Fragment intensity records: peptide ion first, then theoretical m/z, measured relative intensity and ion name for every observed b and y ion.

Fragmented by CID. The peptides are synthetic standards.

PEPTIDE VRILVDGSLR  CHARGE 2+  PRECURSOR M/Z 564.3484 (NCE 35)
175.12 ... 0.26 "y1+"
256.18 ... 0.06 "b2+"
274.15 ... 0.01 "y5++"
288.20 ... 0.02 "y2+"
291.21 ... 0.01 "b5++"
323.68 ... 0.01 "y6++"
369.26 ... 0.07 "b3+"
375.24 ... 0.01 "y3+"
380.22 ... 0.01 "y7++"
420.75 ... 0.06 "b8++"
432.26 ... 0.99 "y4+"
477.29 ... 0.01 "b9++"
482.34 ... 0.03 "b4+"
514.81 ... 0.02 "y9++"
547.28 ... 0.12 "y5+"
581.41 ... 0.06 "b5+"
646.35 ... 0.08 "y6+"
696.44 ... 1.00 "b6+"
753.46 ... 0.02 "b7+"
759.44 ... 0.09 "y7+"
840.49 ... 0.05 "b8+"
872.52 ... 0.21 "y8+"
953.58 ... 0.36 "b9+"

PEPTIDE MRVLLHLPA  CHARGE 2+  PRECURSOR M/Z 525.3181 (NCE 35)
187.11 ... 0.43 "y2+"
219.13 ... 0.01 "y4++"
288.15 ... 0.01 "b2+"
300.19 ... 0.09 "y3+"
307.20 ... 0.01 "b5++"
332.21 ... 0.01 "y6++"
375.73 ... 0.22 "b6++"
387.22 ... 0.02 "b3+"
432.27 ... 0.33 "b7++"
437.25 ... 0.04 "y4+"
480.79 ... 0.28 "b8++"
500.30 ... 0.05 "b4+"
550.33 ... 0.01 "y5+"
613.39 ... 0.06 "b5+"
663.42 ... 0.02 "y6+"
750.44 ... 0.18 "b6+"
762.49 ... 0.01 "y7+"
863.53 ... 1.00 "b7+"
960.58 ... 0.01 "b8+"

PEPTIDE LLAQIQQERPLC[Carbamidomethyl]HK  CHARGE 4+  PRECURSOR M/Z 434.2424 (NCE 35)
147.11 ... 0.01 "y1+"
186.43 ... 0.01 "y4+++"
222.60 ... 0.01 "y3++"
227.18 ... 0.30 "b2+"
270.82 ... 0.01 "y6+++"
279.15 ... 0.02 "y4++"
284.17 ... 0.02 "y2+"
298.21 ... 0.04 "b3+"
313.83 ... 0.01 "y7+++"
356.52 ... 0.12 "y8+++"
399.20 ... 0.09 "y9+++"
405.72 ... 0.11 "y6++"
426.27 ... 0.52 "b4+"
444.20 ... 0.01 "y3+"
470.25 ... 0.14 "y7++"
479.59 ... 0.03 "y11+++"
503.26 ... 0.97 "y12+++"
534.27 ... 1.00 "y8++"
539.36 ... 0.17 "b5+"
540.96 ... 0.18 "y13+++"
557.29 ... 0.07 "y4+"
598.30 ... 0.26 "y9++"
645.88 ... 0.02 "b11++"
654.85 ... 0.15 "y10++"
667.41 ... 0.02 "b6+"
718.88 ... 0.02 "y11++"
725.90 ... 0.01 "b12++"
795.47 ... 0.01 "b7+"
924.51 ... 0.01 "b8+"

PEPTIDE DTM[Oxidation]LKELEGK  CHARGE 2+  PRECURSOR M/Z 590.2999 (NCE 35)
204.13 ... 0.24 "y2+"
217.08 ... 0.01 "b2+"
288.16 ... 0.01 "y5++"
303.15 ... 0.01 "b5++"
333.18 ... 0.05 "y3+"
352.20 ... 0.01 "y6++"
364.12 ... 0.09 "b3+"
408.74 ... 0.01 "y7++"
424.22 ... 0.01 "b7++"
446.26 ... 0.12 "y4+"
477.20 ... 0.06 "b4+"
482.26 ... 0.26 "y8++"
488.74 ... 0.01 "b8++"
532.79 ... 1.00 "y9++"
575.30 ... 0.15 "y5+"
605.30 ... 0.01 "b5+"
703.40 ... 0.16 "y6+"
734.34 ... 0.09 "b6+"
816.48 ... 0.17 "y7+"
847.42 ... 0.07 "b7+"
963.52 ... 0.04 "y8+"
976.47 ... 0.37 "b8+"
1033.49 ... 0.05 "b9+"

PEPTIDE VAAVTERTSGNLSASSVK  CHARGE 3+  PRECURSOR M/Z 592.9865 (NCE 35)
167.11 ... 0.01 "y3++"
171.11 ... 0.03 "b2+"
242.15 ... 0.08 "b3+"
246.14 ... 0.01 "y5++"
246.18 ... 0.01 "y2+"
333.21 ... 0.01 "y3+"
341.22 ... 0.08 "b4+"
346.20 ... 0.02 "y7++"
364.21 ... 0.03 "b7++"
403.22 ... 0.04 "y8++"
414.73 ... 0.03 "b8++"
420.25 ... 0.02 "y4+"
442.27 ... 0.04 "b5+"
458.25 ... 0.06 "b9++"
475.25 ... 0.03 "y10++"
491.28 ... 0.06 "y5+"
525.77 ... 0.05 "y11++"
543.78 ... 0.09 "b11++"
571.31 ... 0.34 "b6+"
578.31 ... 0.36 "y6+"
600.32 ... 0.03 "b12++"
603.83 ... 0.07 "y12++"
643.84 ... 0.03 "b13++"
668.35 ... 0.15 "y13++"
679.36 ... 0.07 "b14++"
691.40 ... 0.07 "y7+"
718.87 ... 0.40 "y14++"
722.87 ... 0.04 "b15++"
727.41 ... 0.11 "b7+"
766.39 ... 0.04 "b16++"
768.40 ... 0.31 "y15++"
803.92 ... 1.00 "y16++"
805.44 ... 0.26 "y8+"
815.92 ... 0.05 "b17++"
828.46 ... 0.02 "b8+"
839.44 ... 0.19 "y17++"
862.46 ... 0.04 "y9+"
915.49 ... 0.04 "b9+"
949.49 ... 0.01 "y10+"
972.51 ... 0.01 "b10+"
1050.54 ... 0.01 "y11+"
1086.55 ... 0.01 "b11+"
1206.64 ... 0.01 "y12+"

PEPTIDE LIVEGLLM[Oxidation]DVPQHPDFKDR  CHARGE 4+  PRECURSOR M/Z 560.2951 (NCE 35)
175.12 ... 0.03 "y1+"
189.11 ... 0.01 "y4+++"
227.18 ... 0.21 "b2+"
227.45 ... 0.21 "y5+++"
259.80 ... 0.01 "y6+++"
283.16 ... 0.09 "y4++"
290.15 ... 0.02 "y2+"
305.49 ... 0.01 "y7+++"
326.24 ... 0.07 "b3+"
340.67 ... 0.01 "y5++"
348.17 ... 0.01 "y8+++"
380.52 ... 0.12 "y9+++"
389.20 ... 0.04 "y6++"
413.55 ... 0.09 "y10+++"
418.24 ... 0.02 "y3+"
451.89 ... 0.02 "y11+++"
455.29 ... 0.07 "b4+"
457.73 ... 0.06 "y7++"
500.90 ... 0.23 "y12+++"
512.31 ... 0.06 "b5+"
521.76 ... 0.05 "y8++"
538.60 ... 0.32 "y13+++"
565.31 ... 0.02 "y4+"
570.28 ... 1.00 "y9++"
576.29 ... 0.05 "y14+++"
619.82 ... 0.12 "y10++"
625.39 ... 0.18 "b6+"
638.31 ... 0.31 "y16+++"
677.33 ... 0.40 "y11++"
680.34 ... 0.08 "y5+"
688.69 ... 0.02 "b18+++"
709.03 ... 0.18 "y18+++"
731.39 ... 0.07 "b13++"
738.48 ... 0.13 "b7+"
750.85 ... 0.23 "y12++"
777.39 ... 0.09 "y6+"
779.92 ... 0.02 "b14++"
807.39 ... 0.08 "y13++"
837.43 ... 0.03 "b15++"
885.51 ... 0.03 "b8+"
910.97 ... 0.02 "b16++"
914.45 ... 0.02 "y7+"
956.96 ... 0.01 "y16++"
975.01 ... 0.01 "b17++"
1000.54 ... 0.12 "b9+"
1006.50 ... 0.01 "y17++"
1032.53 ... 0.01 "b18++"
1042.51 ... 0.01 "y8+"
1099.61 ... 0.03 "b10+"
1139.56 ... 0.01 "y9+"

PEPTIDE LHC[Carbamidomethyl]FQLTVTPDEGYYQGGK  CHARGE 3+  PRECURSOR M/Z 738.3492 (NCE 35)
251.15 ... 0.03 "b2+"
261.16 ... 0.04 "y3+"
279.63 ... 0.01 "b4++"
343.66 ... 0.01 "b5++"
358.17 ... 0.01 "y6++"
389.21 ... 0.03 "y4+"
400.20 ... 0.02 "b6++"
411.18 ... 0.02 "b3+"
450.72 ... 0.09 "b7++"
451.21 ... 0.09 "y8++"
500.26 ... 0.16 "b8++"
550.78 ... 0.48 "b9++"
552.28 ... 0.15 "y5+"
557.25 ... 0.93 "y10++"
558.25 ... 0.72 "b4+"
599.31 ... 0.08 "b10++"
607.77 ... 0.81 "y11++"
657.30 ... 0.09 "y12++"
686.31 ... 0.10 "b5+"
707.83 ... 0.16 "y13++"
715.34 ... 0.08 "y6+"
721.34 ... 0.23 "b12++"
749.85 ... 0.03 "b13++"
764.37 ... 0.04 "y14++"
772.36 ... 0.18 "y7+"
799.39 ... 0.13 "b6+"
828.40 ... 0.02 "y15++"
831.39 ... 0.08 "b14++"
900.44 ... 0.12 "b7+"
901.41 ... 0.12 "y8+"
912.92 ... 0.04 "b15++"
976.95 ... 0.18 "b16++"
999.51 ... 0.28 "b8+"
1005.46 ... 0.05 "b17++"
1016.43 ... 0.08 "y9+"
1033.97 ... 0.02 "b18++"
1050.48 ... 0.01 "y18++"
1100.56 ... 0.45 "b9+"
1113.48 ... 1.00 "y10+"
1197.61 ... 0.01 "b10+"
1214.53 ... 0.35 "y11+"
1312.64 ... 0.01 "b11+"
1313.60 ... 0.03 "y12+"
1414.65 ... 0.01 "y13+"
1441.68 ... 0.01 "b12+"

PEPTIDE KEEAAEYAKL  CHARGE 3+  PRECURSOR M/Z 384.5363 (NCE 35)
132.10 ... 0.10 "y1+"
166.12 ... 0.01 "y3++"
194.10 ... 0.01 "b3++"
229.62 ... 0.01 "b4++"
247.65 ... 0.42 "y4++"
258.14 ... 0.02 "b2+"
260.20 ... 0.10 "y2+"
265.13 ... 0.32 "b5++"
312.17 ... 0.20 "y5++"
329.66 ... 0.65 "b6++"
331.23 ... 0.43 "y3+"
347.69 ... 0.13 "y6++"
387.19 ... 0.01 "b3+"
411.19 ... 0.21 "b7++"
446.71 ... 0.04 "b8++"
447.73 ... 0.01 "y8++"
458.22 ... 0.46 "b4+"
494.30 ... 1.00 "y4+"
510.75 ... 0.55 "b9++"
529.26 ... 0.65 "b5+"
623.34 ... 0.27 "y5+"
658.30 ... 0.28 "b6+"
694.38 ... 0.01 "y6+"
765.41 ... 0.01 "y7+"
821.37 ... 0.01 "b7+"
892.40 ... 0.02 "b8+"
894.46 ... 0.01 "y8+"

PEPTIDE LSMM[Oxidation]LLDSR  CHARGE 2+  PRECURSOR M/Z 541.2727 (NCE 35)
175.12 ... 0.03 "y1+"
201.12 ... 0.07 "b2+"
262.15 ... 0.46 "y2+"
302.18 ... 0.01 "y5++"
332.16 ... 0.01 "b3+"
377.18 ... 0.37 "y3+"
441.21 ... 0.71 "y7++"
479.20 ... 0.11 "b4+"
484.73 ... 1.00 "y8++"
490.26 ... 0.44 "y4+"
592.28 ... 0.17 "b5+"
603.35 ... 0.30 "y5+"
705.37 ... 0.17 "b6+"
750.38 ... 0.14 "y6+"
820.39 ... 0.27 "b7+"
881.42 ... 0.20 "y7+"
907.43 ... 0.03 "b8+"
968.45 ... 0.11 "y8+"

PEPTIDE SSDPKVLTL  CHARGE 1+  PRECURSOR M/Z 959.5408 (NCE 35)
387.15 ... 0.02 "b4+"
445.30 ... 0.01 "y4+"
515.25 ... 0.04 "b5+"
573.40 ... 0.01 "y5+"
614.31 ... 0.24 "b6+"
670.45 ... 1.00 "y6+"
727.40 ... 0.36 "b7+"
785.48 ... 0.01 "y7+"
828.45 ... 0.43 "b8+"
872.51 ... 0.01 "y8+"

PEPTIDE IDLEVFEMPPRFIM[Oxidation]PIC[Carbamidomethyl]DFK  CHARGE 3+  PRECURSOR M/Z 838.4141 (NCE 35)
285.12 ... 0.01 "y4++"
294.18 ... 0.02 "y2+"
342.20 ... 0.02 "b3+"
390.19 ... 0.01 "y6++"
409.21 ... 0.01 "y3+"
463.71 ... 0.01 "y7++"
471.24 ... 0.04 "b4+"
520.25 ... 0.01 "y8++"
569.24 ... 0.01 "y4+"
570.31 ... 0.07 "b5+"
593.79 ... 0.01 "y9++"
664.34 ... 0.02 "b11++"
671.84 ... 0.02 "y10++"
682.32 ... 0.02 "y5+"
717.38 ... 0.09 "b6+"
720.36 ... 0.05 "y11++"
737.87 ... 0.04 "b12++"
768.89 ... 1.00 "y12++"
779.38 ... 0.06 "y6+"
794.42 ... 0.14 "b13++"
834.41 ... 0.01 "y13++"
846.42 ... 0.03 "b7+"
867.93 ... 0.02 "b14++"
898.93 ... 0.25 "y14++"
916.46 ... 0.01 "b15++"
926.41 ... 0.04 "y7+"
972.46 ... 0.64 "y15++"
973.00 ... 0.64 "b16++"
977.46 ... 0.20 "b8+"
1022.00 ... 0.25 "y16++"
1039.50 ... 0.01 "y8+"
1053.02 ... 0.01 "b17++"
1074.52 ... 0.02 "b9+"
1110.53 ... 0.03 "b18++"
1143.06 ... 0.10 "y18++"
1171.57 ... 0.01 "b10+"
1184.06 ... 0.01 "b19++"
1186.56 ... 0.01 "y9+"
1200.58 ... 0.05 "y19++"
1327.67 ... 0.01 "b11+"
1342.66 ... 0.01 "y10+"
1474.74 ... 0.01 "b12+"
1587.82 ... 0.01 "b13+"
1734.86 ... 0.01 "b14+"

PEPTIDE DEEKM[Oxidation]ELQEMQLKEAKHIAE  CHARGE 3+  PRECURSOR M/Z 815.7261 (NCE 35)
245.08 ... 0.04 "b2+"
299.17 ... 0.02 "y5++"
325.13 ... 0.03 "b5++"
332.18 ... 0.01 "y3+"
374.12 ... 0.13 "b3+"
463.26 ... 0.09 "y8++"
469.24 ... 0.21 "y4+"
502.21 ... 0.10 "b4+"
510.22 ... 0.03 "b8++"
519.80 ... 0.07 "y9++"
574.74 ... 0.14 "b9++"
597.34 ... 0.17 "y5+"
649.25 ... 0.43 "b5+"
649.35 ... 0.43 "y11++"
668.37 ... 0.34 "y6+"
704.29 ... 0.05 "b11++"
713.87 ... 0.18 "y12++"
760.83 ... 0.25 "b12++"
777.90 ... 1.00 "y13++"
778.29 ... 0.45 "b6+"
797.42 ... 0.74 "y7+"
834.44 ... 0.10 "y14++"
889.40 ... 0.17 "b14++"
891.38 ... 0.17 "b7+"
898.96 ... 0.49 "y15++"
925.51 ... 0.42 "y8+"
972.48 ... 0.64 "y16++"
988.97 ... 0.71 "b16++"
1019.43 ... 0.15 "b8+"
1036.53 ... 0.32 "y17++"
1038.59 ... 0.13 "y9+"
1057.50 ... 0.13 "b17++"
1101.05 ... 0.34 "y18++"
1114.04 ... 0.20 "b18++"
1148.48 ... 0.21 "b9+"
1149.56 ... 0.15 "b19++"
1165.57 ... 0.01 "y19++"
1166.65 ... 0.05 "y10+"
1279.52 ... 0.07 "b10+"
1297.69 ... 0.02 "y11+"
1407.58 ... 0.06 "b11+"
1426.74 ... 0.01 "y12+"
1520.66 ... 0.03 "b12+"
1848.84 ... 0.01 "b15+"

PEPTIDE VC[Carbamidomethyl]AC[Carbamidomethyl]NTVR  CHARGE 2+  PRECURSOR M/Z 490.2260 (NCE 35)
175.12 ... 0.07 "y1+"
245.14 ... 0.01 "y4++"
260.11 ... 0.27 "b2+"
274.19 ... 0.05 "y2+"
325.16 ... 0.01 "y5++"
331.14 ... 0.10 "b3+"
360.68 ... 0.01 "y6++"
375.24 ... 0.05 "y3+"
440.69 ... 0.39 "y7++"
605.22 ... 0.05 "b5+"
649.31 ... 0.21 "y5+"
706.26 ... 0.01 "b6+"
720.35 ... 1.00 "y6+"
805.33 ... 0.03 "b7+"
880.38 ... 0.04 "y7+"